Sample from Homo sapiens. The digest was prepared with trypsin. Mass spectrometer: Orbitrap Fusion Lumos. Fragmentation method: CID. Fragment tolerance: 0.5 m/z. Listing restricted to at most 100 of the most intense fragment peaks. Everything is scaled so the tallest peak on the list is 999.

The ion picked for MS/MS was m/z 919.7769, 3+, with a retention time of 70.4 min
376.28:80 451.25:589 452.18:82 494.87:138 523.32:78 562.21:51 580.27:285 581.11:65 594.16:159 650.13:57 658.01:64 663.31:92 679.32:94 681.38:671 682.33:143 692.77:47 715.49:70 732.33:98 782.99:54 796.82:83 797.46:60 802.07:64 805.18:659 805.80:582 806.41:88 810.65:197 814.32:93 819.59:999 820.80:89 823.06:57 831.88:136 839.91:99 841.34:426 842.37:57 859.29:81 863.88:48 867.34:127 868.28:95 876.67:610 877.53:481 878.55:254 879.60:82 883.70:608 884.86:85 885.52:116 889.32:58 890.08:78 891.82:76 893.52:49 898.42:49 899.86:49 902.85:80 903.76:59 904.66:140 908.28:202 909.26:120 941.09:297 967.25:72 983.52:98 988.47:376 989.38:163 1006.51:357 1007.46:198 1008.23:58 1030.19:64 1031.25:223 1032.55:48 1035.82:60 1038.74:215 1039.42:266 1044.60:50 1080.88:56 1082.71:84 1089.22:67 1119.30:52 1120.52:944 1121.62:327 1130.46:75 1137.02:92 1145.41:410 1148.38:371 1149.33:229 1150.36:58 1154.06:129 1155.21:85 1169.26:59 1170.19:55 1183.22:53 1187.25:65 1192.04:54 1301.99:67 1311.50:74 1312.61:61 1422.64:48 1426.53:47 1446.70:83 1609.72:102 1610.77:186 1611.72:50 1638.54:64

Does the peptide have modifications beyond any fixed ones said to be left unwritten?
Yes, this peptide carries a TMTpro tag on the N-terminus, carbamidomethylation on C13, carbamidomethylation on C15 and a TMTpro tag on K18.

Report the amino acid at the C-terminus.
That is lysine (K).

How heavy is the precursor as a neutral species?
2756.309 Da, obtained as 3 × (m/z − 1.00728).

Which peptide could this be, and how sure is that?
[+304.2071]-AFASPVENPDNYC[+57.0215]FC[+57.0215]TEK[+304.2071]
Posterior probability: 99%
Other candidates: none in contention

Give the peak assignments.
819.59 -> y10²⁺ | 1120.52 -> b8 | 681.38 -> y3 or b4 | 805.18 -> b12²⁺ | 876.67 -> y11²⁺ | 451.25 -> y1 | 841.34 -> y4 | 988.47 -> y5 | 1148.38 -> y6 | 1006.51 -> b7 | 1121.62 -> b8+i | 941.09 -> y12²⁺ | 580.27 -> y2 | 1149.33 -> y6+i | 1038.74 -> y14²⁺ or b15²⁺ | 1007.46 -> b7+i | 989.38 -> y5+i | 594.16 -> b3 | 494.87 -> y5²⁺ | 1154.06 -> b17²⁺ | 867.34 -> y11-H2O²⁺ | 885.52 -> b13²⁺ | 1609.72 -> b12 | 663.31 -> b4-H2O or y3-H2O | 1082.71 -> y15²⁺ | 1446.70 -> b11 | 452.18 -> y1+i | 376.28 -> b1 | 523.32 -> b2 | 1130.46 -> y6-H2O | 1311.50 -> y7 | 581.11 -> y2+i | 1312.61 -> y7+i | 842.37 -> y4+i | 1192.04 -> y17²⁺ | 562.21 -> y2-H2O